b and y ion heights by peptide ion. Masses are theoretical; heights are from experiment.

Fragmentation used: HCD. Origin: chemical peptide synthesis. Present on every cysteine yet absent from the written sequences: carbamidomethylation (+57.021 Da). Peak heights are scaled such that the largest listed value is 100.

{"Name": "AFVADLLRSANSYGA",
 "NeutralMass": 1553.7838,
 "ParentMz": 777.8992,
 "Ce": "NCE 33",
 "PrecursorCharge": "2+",
 "mz_values": [147.076,219.113,310.140,318.181,389.218,504.245,617.329,623.333,825.385,886.515,938.469,973.547,1044.584,1051.553,1158.627,1166.580,1237.617,1245.659,1336.686],
 "intensity_values": [16,100,18,45,5,5,7,4,24,16,21,5,19,15,17,26,42,27,12],
 "assignment": ["y2","b2","y3","b3","b4","b5","b6","b12^2","y8","b8","y9","b9","b10","y10","b11","y11","y12","b12","y13"]}

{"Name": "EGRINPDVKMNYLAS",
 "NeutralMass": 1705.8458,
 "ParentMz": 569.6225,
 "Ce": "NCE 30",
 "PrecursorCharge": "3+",
 "mz_values": [106.050,177.087,285.653,290.171,343.172,391.693,453.234,456.257,505.275,569.284,570.299,570.795,626.306,627.817,667.352,709.348,765.890,782.379,801.409,826.413,881.448,925.481,1009.543,1140.583,1254.626],
 "intensity_values": [63,77,2,1,8,7,7,11,2,20,100,7,1,49,2,74,23,56,5,2,84,3,11,3,2],
 "assignment": ["y1","y2","b5^2","y3","b3","b7^2","y4","b4","b9^2","y10^2","b5","b10^2","y11^2","b11^2","b6","b12^2","b13^2","b7","b14^2","y7","b8","y8","b9","b10","b11"]}

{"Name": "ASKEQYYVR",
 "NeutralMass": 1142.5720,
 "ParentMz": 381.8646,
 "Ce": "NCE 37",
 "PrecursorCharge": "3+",
 "mz_values": [159.076,175.119,274.187,416.214,437.251,600.314,728.373,857.415],
 "intensity_values": [4,100,37,6,48,29,26,42],
 "assignment": ["b2","y1","y2","b4","y3","y4","y5","y6"]}